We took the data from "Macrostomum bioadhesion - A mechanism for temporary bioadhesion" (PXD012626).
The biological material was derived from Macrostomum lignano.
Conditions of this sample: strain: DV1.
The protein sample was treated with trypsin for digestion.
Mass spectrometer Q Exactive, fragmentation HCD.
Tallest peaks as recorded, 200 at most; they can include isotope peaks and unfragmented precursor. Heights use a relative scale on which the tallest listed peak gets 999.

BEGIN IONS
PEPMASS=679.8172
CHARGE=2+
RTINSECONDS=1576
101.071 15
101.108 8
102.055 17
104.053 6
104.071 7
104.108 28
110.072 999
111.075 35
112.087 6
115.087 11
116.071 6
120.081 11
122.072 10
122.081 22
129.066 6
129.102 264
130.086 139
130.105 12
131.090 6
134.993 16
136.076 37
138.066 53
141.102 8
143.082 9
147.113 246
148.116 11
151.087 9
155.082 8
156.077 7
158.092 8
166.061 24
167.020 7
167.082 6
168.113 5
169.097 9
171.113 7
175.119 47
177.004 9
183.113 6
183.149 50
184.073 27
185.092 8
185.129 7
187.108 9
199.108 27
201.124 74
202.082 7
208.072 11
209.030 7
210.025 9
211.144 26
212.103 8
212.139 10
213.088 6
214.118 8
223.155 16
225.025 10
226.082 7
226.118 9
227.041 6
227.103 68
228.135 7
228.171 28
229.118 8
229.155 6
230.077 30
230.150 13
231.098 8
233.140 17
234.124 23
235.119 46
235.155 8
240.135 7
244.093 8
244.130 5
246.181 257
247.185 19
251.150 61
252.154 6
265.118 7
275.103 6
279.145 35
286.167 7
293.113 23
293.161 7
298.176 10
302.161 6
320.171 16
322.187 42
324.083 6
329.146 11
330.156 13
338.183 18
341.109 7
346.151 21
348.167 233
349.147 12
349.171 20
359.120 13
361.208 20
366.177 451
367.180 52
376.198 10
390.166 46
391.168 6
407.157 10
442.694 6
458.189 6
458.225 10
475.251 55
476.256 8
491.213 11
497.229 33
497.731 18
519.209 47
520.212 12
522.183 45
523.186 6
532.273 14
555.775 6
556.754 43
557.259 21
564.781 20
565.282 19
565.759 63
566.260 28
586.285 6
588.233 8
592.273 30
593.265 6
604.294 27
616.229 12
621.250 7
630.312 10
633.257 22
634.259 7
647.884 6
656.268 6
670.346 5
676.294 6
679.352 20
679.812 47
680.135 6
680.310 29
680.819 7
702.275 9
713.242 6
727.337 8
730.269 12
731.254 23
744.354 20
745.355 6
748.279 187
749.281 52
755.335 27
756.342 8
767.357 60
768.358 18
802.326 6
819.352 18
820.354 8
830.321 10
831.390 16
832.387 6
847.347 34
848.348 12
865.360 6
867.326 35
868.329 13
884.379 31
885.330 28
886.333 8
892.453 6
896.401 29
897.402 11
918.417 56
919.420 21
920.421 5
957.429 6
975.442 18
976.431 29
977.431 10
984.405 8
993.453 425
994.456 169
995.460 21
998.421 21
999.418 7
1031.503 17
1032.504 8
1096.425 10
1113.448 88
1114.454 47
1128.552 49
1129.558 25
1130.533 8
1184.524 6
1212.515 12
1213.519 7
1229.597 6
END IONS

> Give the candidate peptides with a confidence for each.
#1 DLHPEYENDVK (0.99)

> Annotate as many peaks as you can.
101.108 = immonium K; 102.055 = immonium E; 110.072 = immonium H; 111.075 = immonium H M+1; 129.102 = y1-H2O; 130.086 = y1-NH3; 130.105 = y1-H2O M+1; 131.090 = y1-NH3 M+1; 136.076 = immonium Y; 147.113 = y1; 148.116 = y1 M+1; 199.108 = internal PE-CO; 201.124 = a2; 202.082 = internal ND-CO; 223.155 = internal LH-CO; 226.082 = internal EN-H2O; 227.103 = internal PE; 228.171 = y2-H2O; 229.118 = b2; 229.155 = y2-NH3; 230.077 = internal ND; 235.119 = internal HP; 244.093 = internal EN; 246.181 = y2; 247.185 = y2 M+1; 251.150 = internal LH; 252.154 = internal LH M+1; 265.118 = internal EY-CO; 275.103 = internal EY-H2O; 293.113 = internal EY; 329.146 = internal NDV; 338.183 = a3; 341.109 = internal END-H2O; 348.167 = b3-H2O; 349.171 = b3-H2O M+1; 359.120 = internal END; 361.208 = y3; 366.177 = b3; 367.180 = b3 M+1; 390.166 = internal PEY; 391.168 = internal PEY M+1; 407.157 = internal YEN; 442.694 = b7++; 458.189 = internal ENDV; 458.225 = y4-NH3; 475.251 = y4; 476.256 = y4 M+1; 497.229 = y8++; 497.731 = y8++ M+1; 519.209 = internal PEYE; 520.212 = internal PEYE M+1; 522.183 = internal YEND; 523.186 = internal YEND M+1; 556.754 = y9-H2O++; 557.259 = y9-H2O++ M+1; 565.759 = y9++; 566.260 = y9++ M+1; 586.285 = y5-H2O; 592.273 = b5; 604.294 = y5; 679.812 = prec++; 680.310 = prec++ M+1; 727.337 = a6; 748.279 = internal PEYEND; 749.281 = internal PEYEND M+1; 755.335 = b6; 756.342 = b6 M+1; 767.357 = y6; 768.358 = y6 M+1; 884.379 = b7; 896.401 = y7; 897.402 = y7 M+1; 975.442 = y8-H2O; 976.431 = y8-NH3; 977.431 = y8-NH3 M+1; 993.453 = y8; 994.456 = y8 M+1; 995.460 = y8 M+2; 998.421 = b8; 999.418 = b8 M+1; 1096.425 = b9-NH3; 1113.448 = b9; 1114.454 = b9 M+1; 1184.524 = a10; 1212.515 = b10; 1213.519 = b10 M+1

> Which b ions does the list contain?
b2, b3, b5, b6, b7, b8, b9 and b10.

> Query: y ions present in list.
y1, y2, y3, y4, y5, y6, y7, y8 and y9.

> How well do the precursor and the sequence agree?
Error +3.6 ppm vs. calculated m/z 679.8148.